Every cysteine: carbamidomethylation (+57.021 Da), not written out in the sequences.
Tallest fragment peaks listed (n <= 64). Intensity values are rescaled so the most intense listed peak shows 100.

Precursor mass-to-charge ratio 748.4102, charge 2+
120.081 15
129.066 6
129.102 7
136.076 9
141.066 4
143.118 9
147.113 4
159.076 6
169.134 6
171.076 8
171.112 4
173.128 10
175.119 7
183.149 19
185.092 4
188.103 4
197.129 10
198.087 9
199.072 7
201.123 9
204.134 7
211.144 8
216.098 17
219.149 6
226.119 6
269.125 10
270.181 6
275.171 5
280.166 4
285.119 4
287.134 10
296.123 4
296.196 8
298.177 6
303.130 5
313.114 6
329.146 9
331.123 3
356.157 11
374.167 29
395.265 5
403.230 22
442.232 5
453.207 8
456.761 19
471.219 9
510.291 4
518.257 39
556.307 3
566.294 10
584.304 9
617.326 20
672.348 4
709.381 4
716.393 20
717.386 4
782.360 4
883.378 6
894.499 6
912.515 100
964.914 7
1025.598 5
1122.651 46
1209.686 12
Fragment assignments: 129.066 internal GA, 129.102 y1-H2O+, 141.066 b2-H2O+, 147.113 y1+, 159.076 b2+, 169.134 internal PV-CO, 183.149 internal PI-CO, 185.092 internal SP, 188.103 internal SQ-CO, 197.129 internal PV, 198.087 internal SQ-H2O, 204.134 y2+, 211.144 internal PI, 216.098 internal SQ, 269.125 b3-H2O+, 275.171 y3+, 280.166 internal SPI-H2O, 285.119 internal SQS-H2O, 287.134 b3+, 296.196 internal PVV, 298.177 internal SPI, 303.130 internal SQS, 356.157 b4-H2O+, 374.167 b4+, 395.265 internal PVVV, 403.230 y5+, 453.207 b5-H2O+, 456.761 y10++, 471.219 b5+, 510.291 internal PVVVN[+0.9840], 518.257 y6+, 556.307 a6+, 566.294 b6-H2O+, 584.304 b6+, 617.326 y7+, 716.393 y8+, 912.515 y10+, 1025.598 y11+, 1122.651 y12+, 1209.686 y13+
Top hit: ASQSPIPVVVN[+0.9840]GAAGK - high
Mods: deamidation on N11 | Elemental formula: C65H110N18O22 | Precursor mass error: +1.1 ppm | Intensity explained: 77% | Cleavages seen: 12 of 15 | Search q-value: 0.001 | Measured neutral mass: 1494.806 Da | Order taken from the database: A1-S2, P7-V8, G12-A13

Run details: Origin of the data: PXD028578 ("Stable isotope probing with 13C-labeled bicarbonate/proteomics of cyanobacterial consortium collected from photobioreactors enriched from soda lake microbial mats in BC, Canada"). organism=Phormidium sp. OSCR. Sample details: material: cell pellet; treatment: 13C-bicarbonate (2% 13C); setting: stirred photobioreactor, 16:8 h light:dark. The digest was prepared with trypsin. Tandem mass spectra were obtained on Q Exactive by means of HCD fragmentation.